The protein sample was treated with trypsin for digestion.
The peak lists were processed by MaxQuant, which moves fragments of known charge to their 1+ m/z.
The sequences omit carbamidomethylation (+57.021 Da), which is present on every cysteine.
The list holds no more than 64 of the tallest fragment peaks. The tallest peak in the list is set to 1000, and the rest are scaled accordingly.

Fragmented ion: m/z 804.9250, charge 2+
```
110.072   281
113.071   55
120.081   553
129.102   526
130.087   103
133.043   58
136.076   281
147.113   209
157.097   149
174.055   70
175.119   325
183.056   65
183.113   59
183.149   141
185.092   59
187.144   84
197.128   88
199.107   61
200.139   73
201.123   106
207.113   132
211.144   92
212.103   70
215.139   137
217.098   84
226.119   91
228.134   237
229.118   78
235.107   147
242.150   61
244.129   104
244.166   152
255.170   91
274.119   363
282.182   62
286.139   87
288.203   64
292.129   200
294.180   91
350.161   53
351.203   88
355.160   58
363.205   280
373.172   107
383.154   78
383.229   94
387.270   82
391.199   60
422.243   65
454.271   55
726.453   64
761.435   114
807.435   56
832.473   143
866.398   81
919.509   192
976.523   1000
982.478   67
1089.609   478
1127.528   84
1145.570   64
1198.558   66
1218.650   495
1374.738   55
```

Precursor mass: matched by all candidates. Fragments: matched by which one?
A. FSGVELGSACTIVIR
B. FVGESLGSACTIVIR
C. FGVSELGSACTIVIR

Option A. Matched b and y ions: 13 for A, 8 for B and 10 for C.

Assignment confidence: near certain, 99%
Assigned peaks:
120.08: immonium F
129.10: GV-CO internal
133.04: immonium C(cam)
157.10: GV internal
175.12: y1
187.14: TI-CO internal
197.13: TI-H2O internal
201.12: VE-CO internal
207.11: a2
215.14: TI internal
217.10: b2-H2O
226.12: SGV-H2O internal
229.12: VE internal
235.11: b2
244.13: SGV internal
274.12: b3-H2O
286.14: GVE internal
288.20: y2
292.13: b3
363.21: a4
373.17: SGVE internal
387.27: y3
391.20: b4
761.44: y6
832.47: y7
919.51: y8
976.52: y9
1089.61: y10
1218.65: y11
1374.74: y13